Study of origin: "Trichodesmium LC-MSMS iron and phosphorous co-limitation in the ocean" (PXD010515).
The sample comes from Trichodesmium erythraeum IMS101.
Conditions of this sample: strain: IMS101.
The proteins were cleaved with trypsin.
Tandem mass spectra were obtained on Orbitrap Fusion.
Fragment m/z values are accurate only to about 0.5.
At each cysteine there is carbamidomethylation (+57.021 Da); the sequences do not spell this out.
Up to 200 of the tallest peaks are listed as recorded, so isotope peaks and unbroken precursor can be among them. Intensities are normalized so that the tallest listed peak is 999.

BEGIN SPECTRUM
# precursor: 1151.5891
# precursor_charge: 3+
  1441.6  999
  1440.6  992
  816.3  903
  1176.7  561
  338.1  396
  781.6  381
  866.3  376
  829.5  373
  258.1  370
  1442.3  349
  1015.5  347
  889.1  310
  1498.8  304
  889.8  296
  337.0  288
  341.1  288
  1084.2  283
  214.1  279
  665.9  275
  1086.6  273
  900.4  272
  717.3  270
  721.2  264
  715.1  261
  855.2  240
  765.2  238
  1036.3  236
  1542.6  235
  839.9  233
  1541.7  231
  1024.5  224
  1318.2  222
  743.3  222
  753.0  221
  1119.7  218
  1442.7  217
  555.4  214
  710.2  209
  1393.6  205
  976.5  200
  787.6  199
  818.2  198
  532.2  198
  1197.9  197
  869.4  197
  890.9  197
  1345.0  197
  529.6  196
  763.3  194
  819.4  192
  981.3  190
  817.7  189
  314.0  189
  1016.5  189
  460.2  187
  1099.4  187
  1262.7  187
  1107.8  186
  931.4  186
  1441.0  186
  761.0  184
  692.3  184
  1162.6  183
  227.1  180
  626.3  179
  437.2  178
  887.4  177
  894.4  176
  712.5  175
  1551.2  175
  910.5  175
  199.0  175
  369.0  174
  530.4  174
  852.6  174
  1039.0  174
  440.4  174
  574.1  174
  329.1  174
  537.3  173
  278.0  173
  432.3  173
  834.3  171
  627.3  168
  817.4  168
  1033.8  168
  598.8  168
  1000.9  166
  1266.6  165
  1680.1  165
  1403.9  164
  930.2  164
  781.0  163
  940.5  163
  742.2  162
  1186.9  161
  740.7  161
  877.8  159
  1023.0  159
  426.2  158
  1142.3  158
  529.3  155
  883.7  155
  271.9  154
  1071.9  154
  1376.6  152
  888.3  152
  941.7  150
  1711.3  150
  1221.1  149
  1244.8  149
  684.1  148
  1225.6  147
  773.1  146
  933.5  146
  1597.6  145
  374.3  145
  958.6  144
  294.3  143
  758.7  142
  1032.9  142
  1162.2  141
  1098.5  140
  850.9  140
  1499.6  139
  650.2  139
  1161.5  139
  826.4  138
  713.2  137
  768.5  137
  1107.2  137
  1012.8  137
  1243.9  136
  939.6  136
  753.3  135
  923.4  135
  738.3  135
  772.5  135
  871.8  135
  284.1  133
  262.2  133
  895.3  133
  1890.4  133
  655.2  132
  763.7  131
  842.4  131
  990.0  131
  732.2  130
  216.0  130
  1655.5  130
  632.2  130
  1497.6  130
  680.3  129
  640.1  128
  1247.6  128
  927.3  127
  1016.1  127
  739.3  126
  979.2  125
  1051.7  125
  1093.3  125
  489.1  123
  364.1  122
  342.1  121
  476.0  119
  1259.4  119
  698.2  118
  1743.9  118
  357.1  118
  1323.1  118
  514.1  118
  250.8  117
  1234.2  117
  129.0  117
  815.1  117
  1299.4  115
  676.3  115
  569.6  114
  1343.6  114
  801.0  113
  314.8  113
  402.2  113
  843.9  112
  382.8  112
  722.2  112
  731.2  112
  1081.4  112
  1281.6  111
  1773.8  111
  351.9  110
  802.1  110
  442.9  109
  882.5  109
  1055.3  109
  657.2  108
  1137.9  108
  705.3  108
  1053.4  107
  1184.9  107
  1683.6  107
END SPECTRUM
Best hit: QILAETNIKPCCALGELTPEQAQALAEAGVTR
Conf.: 0.90
Modified residues: only the fixed ones
Formula: C146H246N42O50S2
Calculated mass: 3451.7439 Da
Precursor mass error: +0.4 ppm
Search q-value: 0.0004
Protein match: Biotin synthase (bioB, Q10YQ3)
Protein positions: 169-200
Species: Trichodesmium erythraeum
Order taken from the database: Q1-A4, E5-L17, E20-Q21, L25-A26, E27-A28, G29-R32
Annotated peaks:
  432.3 y4
  632.2 y6
  816.3 y8
  887.4 y9
  1015.5 y10
  1086.6 y11
  1343.6 y13
  1440.6 y14
  1541.7 y15
  426.2 b4
  258.1 y2-H2O
  338.1 b3-NH3
  866.3 b8-NH3
  817.4 y8 isotope
  1542.6 y15 isotope